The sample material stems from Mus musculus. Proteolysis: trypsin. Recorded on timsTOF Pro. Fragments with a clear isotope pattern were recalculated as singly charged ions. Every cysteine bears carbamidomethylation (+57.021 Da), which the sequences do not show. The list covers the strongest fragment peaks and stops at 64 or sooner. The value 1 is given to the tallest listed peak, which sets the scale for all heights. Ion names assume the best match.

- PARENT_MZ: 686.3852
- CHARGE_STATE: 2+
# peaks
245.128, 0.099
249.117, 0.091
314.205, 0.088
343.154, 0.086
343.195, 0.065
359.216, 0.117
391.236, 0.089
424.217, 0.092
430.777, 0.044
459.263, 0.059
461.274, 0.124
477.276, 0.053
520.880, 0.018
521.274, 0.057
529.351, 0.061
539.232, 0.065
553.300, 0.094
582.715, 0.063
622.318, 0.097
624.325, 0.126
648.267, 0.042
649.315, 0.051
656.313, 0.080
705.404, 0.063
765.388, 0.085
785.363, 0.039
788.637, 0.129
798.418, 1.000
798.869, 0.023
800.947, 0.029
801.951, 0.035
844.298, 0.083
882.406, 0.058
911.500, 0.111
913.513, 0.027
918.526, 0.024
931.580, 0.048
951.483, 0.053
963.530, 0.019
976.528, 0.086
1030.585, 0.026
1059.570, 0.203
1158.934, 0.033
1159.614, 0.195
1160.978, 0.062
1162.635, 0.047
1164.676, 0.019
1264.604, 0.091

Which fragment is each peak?
314.205 → b3
391.236 → y3
461.274 → b4
521.274 → y8-NH3 2+
539.232 → internal PFYM
798.418 → y6
911.500 → y7
963.530 → b8-H2O
1159.614 → y9

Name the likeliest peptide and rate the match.
IVTFIPFYMIK, 99%

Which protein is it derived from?
Intermembrane lipid transfer protein VPS13A (Vps13a, Q5H8C4), residues 2301 to 2311.

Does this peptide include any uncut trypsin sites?
None present.

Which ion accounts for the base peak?
That peak, m/z 798.418, is y6: the last 6 residues (PFYMIK), charge 1+.

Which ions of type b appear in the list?
b3 and b4.